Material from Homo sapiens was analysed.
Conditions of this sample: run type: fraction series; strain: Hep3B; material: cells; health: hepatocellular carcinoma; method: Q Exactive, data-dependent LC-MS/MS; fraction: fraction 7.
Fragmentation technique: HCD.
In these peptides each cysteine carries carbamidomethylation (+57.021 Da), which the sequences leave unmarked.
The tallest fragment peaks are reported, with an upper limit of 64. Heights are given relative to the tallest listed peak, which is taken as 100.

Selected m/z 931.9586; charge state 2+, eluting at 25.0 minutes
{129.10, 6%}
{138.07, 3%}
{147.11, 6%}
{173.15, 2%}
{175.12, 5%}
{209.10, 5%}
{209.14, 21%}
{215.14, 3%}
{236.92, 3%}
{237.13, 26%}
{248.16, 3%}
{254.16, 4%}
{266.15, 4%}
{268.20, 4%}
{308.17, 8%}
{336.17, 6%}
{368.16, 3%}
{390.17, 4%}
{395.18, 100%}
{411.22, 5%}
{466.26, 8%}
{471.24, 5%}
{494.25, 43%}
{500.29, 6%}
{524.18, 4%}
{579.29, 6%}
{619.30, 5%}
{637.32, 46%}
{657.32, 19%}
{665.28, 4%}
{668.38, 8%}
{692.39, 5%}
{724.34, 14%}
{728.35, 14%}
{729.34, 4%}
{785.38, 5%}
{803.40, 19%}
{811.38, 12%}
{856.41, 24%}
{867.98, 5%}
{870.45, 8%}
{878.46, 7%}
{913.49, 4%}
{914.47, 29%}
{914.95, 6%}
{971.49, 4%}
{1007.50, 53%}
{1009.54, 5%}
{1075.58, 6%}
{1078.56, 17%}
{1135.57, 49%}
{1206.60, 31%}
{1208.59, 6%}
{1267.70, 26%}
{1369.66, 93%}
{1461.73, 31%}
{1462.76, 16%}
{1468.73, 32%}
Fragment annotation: y1+ +K 147.11 | y2+ +T 248.16 | y3+ +Y 411.22 | y5+ +PE 637.32 | y6+ +S 724.34 | y7+ +S 811.38 | y9+ +PV 1007.50 | y11+ +GA 1135.57 | y12+ +A 1206.60 | y13+ +Y 1369.66 | y14+ +V 1468.73 | y15++ +H 803.40 | b3+ +WAH 395.18 | b4+ +V 494.25 | b5+ +Y 657.32 | b6+ +A 728.35 | b7+ +G 785.38 | b8+ +A 856.41 | y1-H2O+ 129.10 | y5-H2O+ 619.30 | b12-H2O+ 1208.59 | a4+ 466.26 | internal AH 209.10 | internal HV-CO 209.14 | internal HV 237.13 | internal AHV 308.17 | internal PEY 390.17
Proposed peptides:
1. WAHVYAGAPVSSPEYTK, 0.99
Modified residues: none; Molecular formula: C87H123N21O25; Share of listed intensity explained: 73%; From protein: Ubiquitin-conjugating enzyme E2 K (UBE2K, P61086); Taxon: Homo sapiens; Order not fixed by the main ion series: W1-A2, P9-V10, P13-E14